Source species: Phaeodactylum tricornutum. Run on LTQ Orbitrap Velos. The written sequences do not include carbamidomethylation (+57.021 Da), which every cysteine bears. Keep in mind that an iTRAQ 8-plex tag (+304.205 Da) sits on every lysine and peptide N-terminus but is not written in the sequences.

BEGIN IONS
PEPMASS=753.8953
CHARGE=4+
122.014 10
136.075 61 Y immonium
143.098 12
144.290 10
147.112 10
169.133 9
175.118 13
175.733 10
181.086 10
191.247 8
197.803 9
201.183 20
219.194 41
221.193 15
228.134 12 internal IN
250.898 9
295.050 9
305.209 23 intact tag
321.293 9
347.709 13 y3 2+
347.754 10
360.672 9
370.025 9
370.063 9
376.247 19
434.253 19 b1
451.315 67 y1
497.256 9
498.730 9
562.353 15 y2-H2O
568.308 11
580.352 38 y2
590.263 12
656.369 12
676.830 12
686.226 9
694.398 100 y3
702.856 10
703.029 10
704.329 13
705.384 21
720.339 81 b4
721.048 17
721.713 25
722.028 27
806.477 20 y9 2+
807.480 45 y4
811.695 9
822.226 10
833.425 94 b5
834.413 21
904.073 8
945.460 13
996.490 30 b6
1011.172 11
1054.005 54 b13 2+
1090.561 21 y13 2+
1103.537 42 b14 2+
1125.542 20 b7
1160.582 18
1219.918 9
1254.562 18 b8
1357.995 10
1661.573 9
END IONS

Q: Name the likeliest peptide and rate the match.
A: EGNDLYEEM[Oxidation]KESGVINEK (0.99)

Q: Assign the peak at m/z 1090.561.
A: For m/z 1090.561, the assignment is y13 2+: the last 13 residues (YEEMKESGVINEK), charge 2+.

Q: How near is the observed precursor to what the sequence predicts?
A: Taking 753.8954 as the calculated m/z, the error equals -0.2 ppm.

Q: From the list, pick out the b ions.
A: b1, b4, b5, b6, b7, b8, b13 and b14.